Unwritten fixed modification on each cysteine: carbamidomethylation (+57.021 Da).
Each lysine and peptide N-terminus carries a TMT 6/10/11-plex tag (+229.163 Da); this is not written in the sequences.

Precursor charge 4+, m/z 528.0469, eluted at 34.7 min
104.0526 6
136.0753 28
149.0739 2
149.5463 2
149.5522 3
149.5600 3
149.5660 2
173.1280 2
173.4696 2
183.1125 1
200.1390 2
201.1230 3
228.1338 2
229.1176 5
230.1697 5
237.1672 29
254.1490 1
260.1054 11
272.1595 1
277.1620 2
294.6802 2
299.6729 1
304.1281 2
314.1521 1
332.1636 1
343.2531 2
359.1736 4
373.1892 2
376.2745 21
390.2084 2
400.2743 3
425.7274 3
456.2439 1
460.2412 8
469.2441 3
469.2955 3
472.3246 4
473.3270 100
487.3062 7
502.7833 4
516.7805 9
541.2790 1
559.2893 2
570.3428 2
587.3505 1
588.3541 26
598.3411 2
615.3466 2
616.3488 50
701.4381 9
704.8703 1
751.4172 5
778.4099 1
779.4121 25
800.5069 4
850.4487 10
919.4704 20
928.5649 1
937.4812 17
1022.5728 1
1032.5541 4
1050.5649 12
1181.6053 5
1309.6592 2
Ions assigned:
- y1, 376.2745
- y2, 473.3270
- y2++, 237.1672
- y3, 588.3541
- y3++, 294.6802
- y4, 701.4381
- y5, 800.5069
- y6, 928.5649
- b1, 343.2531
- b2, 400.2743
- b3, 487.3062
- b4, 616.3488
- b5, 779.4121
- b6, 850.4487
- b7, 937.4812
- b8, 1050.5649
- b9, 1181.6053
- b10, 1309.6592
- y3-H2O, 570.3428
- b3-H2O, 469.2955
- b4-H2O, 598.3411
- b7-H2O, 919.4704
- b8-H2O, 1032.5541
- a5, 751.4172
- a8, 1022.5728
- int(SL-CO), 173.1280
- int(SL-H2O), 183.1125
- int(QV-CO), 200.1390
- int(SL), 201.1230
- int(QV), 228.1338
- int(LD), 229.1176
- int(ASL-H2O), 254.1490
- int(MQ), 260.1054
- int(ASL), 272.1595
- int(SLM-H2O), 314.1521
- int(SLM), 332.1636
- int(MQV), 359.1736
- int(LMQ), 373.1892
- int(QVLD), 456.2439
- immonium M, 104.0526
- immonium Y, 136.0753
- tag ion, 230.1697
Likeliest peptide: LGSEYASLMQVLDPK - 99%
Mods: only the fixed ones | Elemental formula: C89[13C]8H159N19[15N]2O28S | Mass error: -0.4 ppm | Intensity explained: 88% | Backbone bonds with an ion: 14 of 14 | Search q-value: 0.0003 | Source protein: NAD-specific glutamate dehydrogenase (CTHT_0027020, G0S6V6) | Residues: 433-447 | Species: Chaetomium thermophilum | Measured neutral mass: 2108.158 Da | Residues whose order the peaks leave open: none

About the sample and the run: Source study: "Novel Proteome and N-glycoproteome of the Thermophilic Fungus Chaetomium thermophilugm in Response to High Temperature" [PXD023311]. This one is from Thermochaetoides thermophila. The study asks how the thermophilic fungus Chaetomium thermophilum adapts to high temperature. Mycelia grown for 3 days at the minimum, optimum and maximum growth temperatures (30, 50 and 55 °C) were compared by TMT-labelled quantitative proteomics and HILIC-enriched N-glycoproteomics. Recorded for this sample: strain: CGMCC 3.17990; material: mycelium; medium: CCM medium; time: 3 days growth; temperature: 30, 50 and 55 °C mixed in one TMT set; fraction: 12. enzyme=trypsin. Peptides were fragmented with HCD and the spectra were recorded on Q Exactive Plus.